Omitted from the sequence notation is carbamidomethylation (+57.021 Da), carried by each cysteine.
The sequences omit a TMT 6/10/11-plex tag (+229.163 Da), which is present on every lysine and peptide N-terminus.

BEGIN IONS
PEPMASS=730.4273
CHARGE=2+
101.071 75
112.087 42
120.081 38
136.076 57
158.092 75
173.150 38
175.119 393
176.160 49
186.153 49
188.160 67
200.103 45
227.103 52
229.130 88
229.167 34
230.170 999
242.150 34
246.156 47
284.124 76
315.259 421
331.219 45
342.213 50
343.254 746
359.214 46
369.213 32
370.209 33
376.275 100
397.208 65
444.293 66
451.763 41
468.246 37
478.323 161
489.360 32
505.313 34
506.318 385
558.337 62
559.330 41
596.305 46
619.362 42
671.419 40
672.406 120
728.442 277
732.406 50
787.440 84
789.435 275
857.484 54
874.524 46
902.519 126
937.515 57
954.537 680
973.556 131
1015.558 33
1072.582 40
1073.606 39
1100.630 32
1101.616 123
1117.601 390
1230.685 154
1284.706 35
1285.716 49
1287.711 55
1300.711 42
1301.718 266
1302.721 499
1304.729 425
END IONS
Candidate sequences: {"LYPEGLAQLAR": "99%"}
PTMs: only the fixed ones
Molecular formula: C64[13C]4H111N16[15N]O18
Monoisotopic mass: 1458.8398 Da
Precursor mass error: +0.2 ppm
Intensity explained: 70%
Bond coverage: 10 of 10
Organism: Rattus norvegicus
Measured neutral mass: 1458.840 Da
Order not fixed by the main ion series: none
Ion assignments: imm(Q) = 101.07 | imm(R-NH3) = 112.09 | imm(Y) = 136.08 | y1-NH3 = 158.09 | y1 = 175.12 | int(AQ) = 200.10 | int(PE) = 227.10 | y2-NH3 = 229.13 | intact tag = 230.17 | int(QL) = 242.15 | y2 = 246.16 | int(PEG) = 284.12 | a1 = 315.26 | y3-NH3 = 342.21 | b1 = 343.25 | int(GLAQ) = 370.21 | int(PEGL) = 397.21 | int(PEGLA) = 468.25 | a2 = 478.32 | b2 = 506.32 | y5 = 558.34 | int(PEGLAQ) = 596.31 | y6 = 671.42 | y7 = 728.44 | b5 = 789.44 | y8 = 857.48 | a6 = 874.52 | b6 = 902.52 | y9-NH3 = 937.52 | y9 = 954.54 | b7 = 973.56 | b8 = 1101.62 | y10 = 1117.60

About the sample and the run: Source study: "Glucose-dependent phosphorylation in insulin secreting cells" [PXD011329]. The origin of the sample is Rattus norvegicus. Experimental condition: strain: INS-1E; material: cell lysate; medium: Krebs-Ringer bicarbonate HEPES buffer; multiplexed conditions: high glucose 16.7 mM and low glucose 2.5 mM at 5, 30 and 60 min. Protease: trypsin. Instrument = LTQ Orbitrap Elite.